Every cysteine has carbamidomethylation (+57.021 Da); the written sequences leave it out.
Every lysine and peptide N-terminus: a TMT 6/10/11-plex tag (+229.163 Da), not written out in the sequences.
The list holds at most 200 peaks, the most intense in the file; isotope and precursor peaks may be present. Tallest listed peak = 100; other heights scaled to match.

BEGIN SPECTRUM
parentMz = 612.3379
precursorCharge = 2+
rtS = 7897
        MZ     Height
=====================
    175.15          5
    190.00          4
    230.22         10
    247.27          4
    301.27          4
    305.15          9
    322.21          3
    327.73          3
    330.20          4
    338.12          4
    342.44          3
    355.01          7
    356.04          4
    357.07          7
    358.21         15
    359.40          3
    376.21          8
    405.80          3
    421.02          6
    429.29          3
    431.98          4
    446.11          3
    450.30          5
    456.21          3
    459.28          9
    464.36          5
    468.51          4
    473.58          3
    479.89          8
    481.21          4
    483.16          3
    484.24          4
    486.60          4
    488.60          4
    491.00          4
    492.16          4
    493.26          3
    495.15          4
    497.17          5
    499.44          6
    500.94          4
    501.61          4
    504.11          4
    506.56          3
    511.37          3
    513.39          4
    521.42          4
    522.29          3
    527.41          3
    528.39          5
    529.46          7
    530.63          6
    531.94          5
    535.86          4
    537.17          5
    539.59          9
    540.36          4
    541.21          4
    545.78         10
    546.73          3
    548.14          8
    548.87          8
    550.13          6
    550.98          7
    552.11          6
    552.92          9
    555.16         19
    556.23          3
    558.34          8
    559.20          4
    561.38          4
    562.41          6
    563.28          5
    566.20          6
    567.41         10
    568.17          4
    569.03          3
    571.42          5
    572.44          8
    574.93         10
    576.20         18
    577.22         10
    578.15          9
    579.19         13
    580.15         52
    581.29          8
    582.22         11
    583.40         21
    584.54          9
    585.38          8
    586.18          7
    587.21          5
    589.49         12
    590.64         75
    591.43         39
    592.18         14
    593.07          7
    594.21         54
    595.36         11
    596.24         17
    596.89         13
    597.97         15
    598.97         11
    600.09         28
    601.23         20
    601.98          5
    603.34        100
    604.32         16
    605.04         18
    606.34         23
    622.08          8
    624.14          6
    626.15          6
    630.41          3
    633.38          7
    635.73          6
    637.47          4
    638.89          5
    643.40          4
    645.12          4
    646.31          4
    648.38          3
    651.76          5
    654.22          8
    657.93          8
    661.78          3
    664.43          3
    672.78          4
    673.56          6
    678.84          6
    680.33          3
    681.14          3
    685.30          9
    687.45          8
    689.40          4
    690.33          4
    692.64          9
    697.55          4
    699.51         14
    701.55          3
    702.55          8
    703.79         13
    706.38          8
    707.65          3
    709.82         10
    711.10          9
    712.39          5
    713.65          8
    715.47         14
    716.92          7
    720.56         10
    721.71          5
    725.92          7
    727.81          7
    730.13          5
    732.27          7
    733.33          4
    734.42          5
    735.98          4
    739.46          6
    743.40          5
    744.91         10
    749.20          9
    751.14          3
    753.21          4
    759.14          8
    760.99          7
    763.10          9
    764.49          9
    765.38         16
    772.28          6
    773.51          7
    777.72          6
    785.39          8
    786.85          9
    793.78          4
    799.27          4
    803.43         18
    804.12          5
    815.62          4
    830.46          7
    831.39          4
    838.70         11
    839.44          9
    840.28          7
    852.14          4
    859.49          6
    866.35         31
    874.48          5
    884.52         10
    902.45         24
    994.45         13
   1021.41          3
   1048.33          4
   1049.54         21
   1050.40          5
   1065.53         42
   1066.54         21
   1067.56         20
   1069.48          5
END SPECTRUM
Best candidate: QTWGTVFR - confident
Mods: only the fixed ones
Molecular formula: C54[13C]4H87N14[15N]O14
Explained intensity: 17%
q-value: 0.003
From protein: Phenylalanine-4-hydroxylase (Pah, P04176)
Location: 185-192
Protein's organism: Rattus norvegicus
Measured neutral mass: 1222.661 Da
Order taken from the database: G4-T5
Labelled peaks: precursor-H2O²⁺ (603.34); y7 (866.35); b6 (902.45); b7 (1049.54); b5 (803.43); y6 (765.38); b1 (358.21); y5 (579.19); b6-H2O (884.52); y2-NH3 (305.15); b2 (459.28); b4-NH3 (685.30); b5-H2O (785.39); b7 13C (1050.40); y1 (175.15); a1 (330.20); y2 (322.21); b1 13C (359.40)

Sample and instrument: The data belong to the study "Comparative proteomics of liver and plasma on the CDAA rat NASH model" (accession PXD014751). Taxon: Rattus norvegicus. Conditions of this sample: strain: Han Wistar (RjHan:WI); time: 12 weeks on diet; diet: CDAA and CSAA animals mixed in one TMT plex. Digestion was done with trypsin. MS instrument: Orbitrap Fusion Lumos | fragmentation: CID. Expect fragment mass errors of up to 0.5 m/z.